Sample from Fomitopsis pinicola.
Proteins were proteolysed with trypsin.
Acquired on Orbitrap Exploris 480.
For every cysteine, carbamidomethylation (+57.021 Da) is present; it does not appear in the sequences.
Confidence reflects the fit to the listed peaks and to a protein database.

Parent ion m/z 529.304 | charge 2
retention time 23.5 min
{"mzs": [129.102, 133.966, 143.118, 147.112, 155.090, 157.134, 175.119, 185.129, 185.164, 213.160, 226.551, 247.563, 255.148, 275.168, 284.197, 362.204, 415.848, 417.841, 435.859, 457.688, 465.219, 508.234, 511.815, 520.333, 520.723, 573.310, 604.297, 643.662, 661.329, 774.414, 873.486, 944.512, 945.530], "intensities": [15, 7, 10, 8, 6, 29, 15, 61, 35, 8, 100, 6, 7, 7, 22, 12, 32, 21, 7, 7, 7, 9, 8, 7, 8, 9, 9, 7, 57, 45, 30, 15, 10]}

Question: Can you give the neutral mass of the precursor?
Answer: The expression (m/z − 1.00728) × 2 evaluates to 1056.593 Da.

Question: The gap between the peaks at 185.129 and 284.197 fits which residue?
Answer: The interval measures 99.068 and matches valine (V), residue mass 99.068.

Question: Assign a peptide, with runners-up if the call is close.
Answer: IAVIGNQSAGK
Probability correct: 0.99

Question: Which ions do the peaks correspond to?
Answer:
y1	147.112
y3	275.168
y4	362.204
y6	604.297
y7	661.329
y8	774.414
y9	873.486
y10	944.512
b2	185.129
b3	284.197
y1-H2O	129.102
a2	157.134
int(VI-CO)	185.164
int(VI)	213.160

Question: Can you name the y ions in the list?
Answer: y1, y3, y4, y6, y7, y8, y9 and y10.

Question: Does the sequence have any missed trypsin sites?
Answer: No missed cleavages.

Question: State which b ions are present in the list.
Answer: b2 and b3.